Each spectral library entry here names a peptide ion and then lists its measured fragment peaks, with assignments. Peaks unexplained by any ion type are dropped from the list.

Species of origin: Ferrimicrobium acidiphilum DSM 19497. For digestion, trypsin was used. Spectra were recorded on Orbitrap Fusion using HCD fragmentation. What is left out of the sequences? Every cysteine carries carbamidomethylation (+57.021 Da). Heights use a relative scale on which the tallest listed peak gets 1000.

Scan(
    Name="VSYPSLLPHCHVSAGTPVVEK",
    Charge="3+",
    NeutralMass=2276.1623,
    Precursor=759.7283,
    ions=[(187.107,26,"b2"),(298.175,34,"internal PSL"),(332.161,87,"b3-H2O"),(411.259,36,"internal PSLL"),(571.345,48,"y5"),(642.326,32,"y12^2+"),(643.340,381,"y18^3+"),(643.675,514,"y18^3+ M+1"),(697.693,196,"y19^3+"),(710.854,37,"y13^2+"),(729.416,34,"y7"),(815.919,90,"y15^2+"),(872.465,52,"y16^2+"),(887.486,115,"y9"),(915.980,130,"y17^2+"),(955.505,39,"y18-H2O^2+"),(955.995,45,"y18-NH3^2+"),(964.506,651,"y18^2+"),(965.007,1000,"y18^2+ M+1"),(986.545,31,"y10"),(1046.036,53,"y19^2+"),(1046.536,91,"y19^2+ M+1"),(1089.547,57,"y20^2+")]
)
Conf.: confident, 99%

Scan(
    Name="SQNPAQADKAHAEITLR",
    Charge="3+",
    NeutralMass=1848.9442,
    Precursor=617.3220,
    ions=[(199.072,32,"b2-NH3"),(216.098,344,"b2"),(297.157,24,"internal PAQ"),(313.115,33,"b3-NH3"),(330.142,76,"b3"),(483.219,27,"internal PAQAD"),(502.337,27,"y4"),(507.612,118,"y14^3+"),(519.809,37,"y9^2+"),(545.626,177,"y15^3+"),(577.319,23,"y10^2+"),(611.319,24,"prec-H2O^3+"),(611.649,73,"prec-NH3^3+"),(612.838,67,"y11^2+"),(631.379,39,"y5"),(668.357,43,"y12-NH3^2+"),(676.869,99,"y12^2+"),(702.415,85,"y6"),(712.389,94,"y13^2+"),(751.909,30,"y14-H2O^2+"),(752.408,45,"y14-NH3^2+"),(760.913,1000,"y14^2+"),(808.932,32,"y15-H2O^2+"),(809.423,114,"y15-NH3^2+"),(817.935,621,"y15^2+"),(839.472,72,"y7"),(910.513,46,"y8"),(1038.607,34,"y9"),(1153.627,26,"y10"),(1224.666,41,"y11"),(1352.733,24,"y12")]
)
Conf.: confident, 99%

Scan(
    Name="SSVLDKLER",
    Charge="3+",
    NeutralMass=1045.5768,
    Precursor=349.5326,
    ions=[(102.055,166,"Imm-E"),(147.076,254,"a2"),(175.071,108,"b2"),(175.118,148,"y1"),(273.175,215,"y4^2+"),(304.163,117,"y2"),(330.688,167,"y5^2+"),(387.231,489,"b4"),(417.246,365,"y3"),(436.763,170,"y7^2+"),(545.344,534,"y4"),(660.371,1000,"y5"),(773.451,502,"y6")]
)
Conf.: confident, 99%

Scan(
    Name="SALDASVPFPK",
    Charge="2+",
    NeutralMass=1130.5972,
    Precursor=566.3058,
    ions=[(131.081,205,"a2"),(147.113,22,"y1"),(159.076,286,"b2"),(201.124,46,"internal LD-CO"),(226.156,28,"y2-H2O"),(227.139,57,"y2-NH3"),(229.119,128,"internal LD"),(244.166,235,"y2"),(254.151,16,"b3-H2O"),(272.161,114,"b3"),(300.156,62,"internal ALD"),(369.178,40,"b4-H2O"),(387.189,83,"b4"),(391.236,24,"y3"),(430.230,19,"a5"),(440.213,18,"b5-H2O"),(458.225,35,"b5"),(487.273,59,"y9^2+"),(488.288,534,"y4"),(527.249,21,"b6-H2O"),(557.300,25,"prec-H2O^2+"),(587.357,127,"y5"),(626.314,25,"b7-H2O"),(674.389,351,"y6"),(745.426,519,"y7"),(842.439,34,"y8-H2O"),(843.432,17,"y8-NH3"),(860.453,1000,"y8"),(955.525,21,"y9-H2O"),(973.536,373,"y9")]
)
Conf.: confident, 99%